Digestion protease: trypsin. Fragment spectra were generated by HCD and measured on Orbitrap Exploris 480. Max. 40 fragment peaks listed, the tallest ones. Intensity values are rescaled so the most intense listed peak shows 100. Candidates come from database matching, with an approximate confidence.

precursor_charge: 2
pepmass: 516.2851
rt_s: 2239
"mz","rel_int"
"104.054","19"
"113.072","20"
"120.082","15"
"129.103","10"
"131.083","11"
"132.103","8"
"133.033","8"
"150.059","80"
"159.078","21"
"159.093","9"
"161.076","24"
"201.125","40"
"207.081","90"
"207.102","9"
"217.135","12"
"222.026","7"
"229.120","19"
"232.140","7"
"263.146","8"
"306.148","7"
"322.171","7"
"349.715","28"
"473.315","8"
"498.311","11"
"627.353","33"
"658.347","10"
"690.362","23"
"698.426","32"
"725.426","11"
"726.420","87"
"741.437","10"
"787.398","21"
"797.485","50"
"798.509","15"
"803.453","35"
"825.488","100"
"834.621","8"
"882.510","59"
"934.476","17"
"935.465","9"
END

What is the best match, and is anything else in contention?
DLIREVVGM
ID confidence: very strong, 99%

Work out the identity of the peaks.
104.054 [imm(M)]; 150.059 [y1]; 201.125 [a2]; 207.081 [y2]; 229.120 [b2]; 306.148 [y3]; 498.311 [b4]; 627.353 [b5]; 690.362 [y6]; 698.426 [a6]; 726.420 [b6]; 803.453 [y7]; 825.488 [b7]; 882.510 [b8]

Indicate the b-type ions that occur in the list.
b2, b4, b5, b6, b7 and b8.